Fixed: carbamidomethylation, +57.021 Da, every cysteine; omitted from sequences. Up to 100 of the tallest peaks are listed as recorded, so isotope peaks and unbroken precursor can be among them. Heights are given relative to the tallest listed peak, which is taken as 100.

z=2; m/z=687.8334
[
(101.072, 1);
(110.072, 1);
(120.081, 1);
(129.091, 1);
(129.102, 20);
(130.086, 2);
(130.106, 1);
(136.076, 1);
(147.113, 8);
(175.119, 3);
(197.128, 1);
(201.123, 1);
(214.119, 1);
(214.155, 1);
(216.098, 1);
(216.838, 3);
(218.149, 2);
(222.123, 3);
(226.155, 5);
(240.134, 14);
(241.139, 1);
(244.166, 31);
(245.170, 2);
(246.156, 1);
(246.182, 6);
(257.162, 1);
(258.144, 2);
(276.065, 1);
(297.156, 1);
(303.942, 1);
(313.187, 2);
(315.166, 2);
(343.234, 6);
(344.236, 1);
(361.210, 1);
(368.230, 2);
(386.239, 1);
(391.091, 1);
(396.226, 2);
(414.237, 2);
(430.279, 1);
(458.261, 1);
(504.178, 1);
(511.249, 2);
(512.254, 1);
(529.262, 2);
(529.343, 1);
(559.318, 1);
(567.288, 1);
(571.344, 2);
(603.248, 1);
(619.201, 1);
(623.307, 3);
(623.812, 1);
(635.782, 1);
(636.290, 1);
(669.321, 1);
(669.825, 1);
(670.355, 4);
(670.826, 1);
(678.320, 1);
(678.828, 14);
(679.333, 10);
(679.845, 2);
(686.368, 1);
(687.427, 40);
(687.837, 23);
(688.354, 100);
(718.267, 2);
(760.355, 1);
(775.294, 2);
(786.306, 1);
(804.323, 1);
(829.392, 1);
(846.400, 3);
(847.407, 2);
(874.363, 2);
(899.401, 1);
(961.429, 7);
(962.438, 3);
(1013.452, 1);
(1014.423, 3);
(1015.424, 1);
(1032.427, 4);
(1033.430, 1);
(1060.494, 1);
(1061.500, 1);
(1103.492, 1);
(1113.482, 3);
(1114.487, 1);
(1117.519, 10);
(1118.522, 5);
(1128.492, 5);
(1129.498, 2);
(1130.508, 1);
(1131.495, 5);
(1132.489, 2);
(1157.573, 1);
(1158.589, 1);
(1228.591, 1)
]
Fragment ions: 129.10 is y1-H2O, 130.09 is y1-NH3, 130.11 is y1-H2O M+1, 147.11 is y1, 197.13 is internal VP, 226.16 is y2-H2O, 240.13 is b2-H2O, 241.14 is b2-H2O M+1, 244.17 is y2, 245.17 is y2 M+1, 258.14 is b2, 276.07 is internal DC, 297.16 is b3-H2O, 315.17 is b3, 343.23 is y3, 344.24 is y3 M+1, 386.24 is a4, 391.09 is internal DCD, 396.23 is b4-H2O, 414.24 is b4, 458.26 is y4, 504.18 is internal DCDI, 511.25 is b5-H2O, 512.25 is b5-H2O M+1, 529.26 is b5, 571.34 is y5, 623.31 is y11^2+, 623.81 is y11^2+ M+1, 678.83 is parent-H2O^2+, 679.33 is parent-H2O^2+ M+1, 786.31 is b7-H2O, 804.32 is b7, 846.40 is y7, 847.41 is y7 M+1, 899.40 is b8-H2O, 961.43 is y8, 962.44 is y8 M+1, 1014.42 is b9-H2O, 1015.42 is b9-H2O M+1, 1032.43 is b9, 1033.43 is b9 M+1, 1060.49 is y9, 1061.50 is y9 M+1, 1113.48 is b10-H2O, 1114.49 is b10-H2O M+1, 1117.52 is y10, 1118.52 is y10 M+1, 1131.50 is b10, 1132.49 is b10 M+1, 1228.59 is y11-NH3
ID: EKGVDCDIDVPK, probability 0.99
Intensity explained: 46% | Backbone bonds with an ion: 10 of 11 | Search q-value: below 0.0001 | From protein: Tyrosine-protein phosphatase non-receptor type 11 (Ptpn11, P35235) | Location: 481-492

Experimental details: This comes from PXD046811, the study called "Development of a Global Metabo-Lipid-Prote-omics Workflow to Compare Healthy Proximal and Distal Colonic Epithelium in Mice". The analysed material came from Mus musculus. Sample conditions: genotype: wild type; health: healthy. Enzymatic digestion was performed using trypsin. Note that the data were acquired on Q Exactive HF-X with HCD fragmentation.